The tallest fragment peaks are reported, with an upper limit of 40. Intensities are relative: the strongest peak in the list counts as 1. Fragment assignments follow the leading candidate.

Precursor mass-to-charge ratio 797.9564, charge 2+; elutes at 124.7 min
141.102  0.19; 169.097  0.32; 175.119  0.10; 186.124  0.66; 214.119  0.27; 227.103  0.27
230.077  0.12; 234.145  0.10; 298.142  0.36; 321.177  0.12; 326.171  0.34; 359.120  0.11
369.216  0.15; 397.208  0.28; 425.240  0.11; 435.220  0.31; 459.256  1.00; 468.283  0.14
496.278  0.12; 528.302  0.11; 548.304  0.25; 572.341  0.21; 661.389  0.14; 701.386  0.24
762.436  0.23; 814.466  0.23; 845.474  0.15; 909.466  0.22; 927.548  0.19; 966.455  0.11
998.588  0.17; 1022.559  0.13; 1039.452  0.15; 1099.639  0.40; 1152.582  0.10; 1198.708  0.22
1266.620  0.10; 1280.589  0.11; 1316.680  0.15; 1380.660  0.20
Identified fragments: 234.15 -> y2, 459.26 -> y5, 572.34 -> y6, 701.39 -> y7, 814.47 -> y8, 927.55 -> y9, 998.59 -> y10, 1099.64 -> y11, 1198.71 -> y12, 762.44 -> y15++, 169.10 -> b2, 298.14 -> b3, 397.21 -> b4, 496.28 -> b5, 141.10 -> a2, 369.22 -> a4, 468.28 -> a5, 227.10 -> int(PE), 326.17 -> int(PEV), 425.24 -> int(PEVV)
Putative peptide: APEVVTALIEIPAGSK (firm, 99%)
Mods: none
Formula: C72H123N17O23
Monoisotopic mass: 1593.8978 Da
Matched intensity: 59%
Cleavages seen: 12 of 15
From protein: Inorganic pyrophosphatase (ppa, A0A1Z3NBQ6)
Likely interfering peptide: NVNDELM[+15.9949]TLLNSSK, 2+, precursor 797.39. Ions: 214.12 -> b2, 321.18 -> y3, 435.22 -> y4, 548.30 -> y5, 661.39 -> y6, 909.47 -> y8, 1022.56 -> y9, 1266.62 -> y11

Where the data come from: Sample conditions: organism: Bdellovibrio bacteriovorus; material: cells; extract: whole cell extract; method: Q Exactive, HCD, 120 min gradient. Digested with trypsin. Fragmentation used: HCD.